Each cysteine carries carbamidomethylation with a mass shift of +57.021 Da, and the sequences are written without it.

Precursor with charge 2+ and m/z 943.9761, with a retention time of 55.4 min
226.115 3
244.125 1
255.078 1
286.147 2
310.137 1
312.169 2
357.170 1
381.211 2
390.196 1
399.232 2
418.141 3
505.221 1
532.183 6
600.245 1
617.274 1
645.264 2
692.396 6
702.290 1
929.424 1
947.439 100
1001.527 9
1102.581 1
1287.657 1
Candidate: ATALGGEGGATPPDPLTAYK
Estimated confidence: 90%
Matched intensity: 16% | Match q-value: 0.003 | Source protein: Phage particle protein (gp47, A9J7E3) | Residues: 51-70 | Neutral mass: 1885.938 Da
Annotated peaks: y9 at 1001.527 | y6 at 692.396 | b3-H2O at 226.115 | y3 at 381.211 | b3 at 244.125 | y13 at 1287.657 | y10 at 1102.581

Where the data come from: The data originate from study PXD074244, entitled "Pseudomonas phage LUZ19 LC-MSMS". Origin (species): Pseudomonas phage LUZ19. SDT buffer lysis (SDS, DTT, 95°C), FASP trypsin digestion; nanoLC on Acclaim PepMap C18 (100 min gradient) with Impact II QTOF, CaptiveSpray nanoBooster, data-dependent CID MS/MS. The peptides result from digestion with trypsin. Instrument | impact II.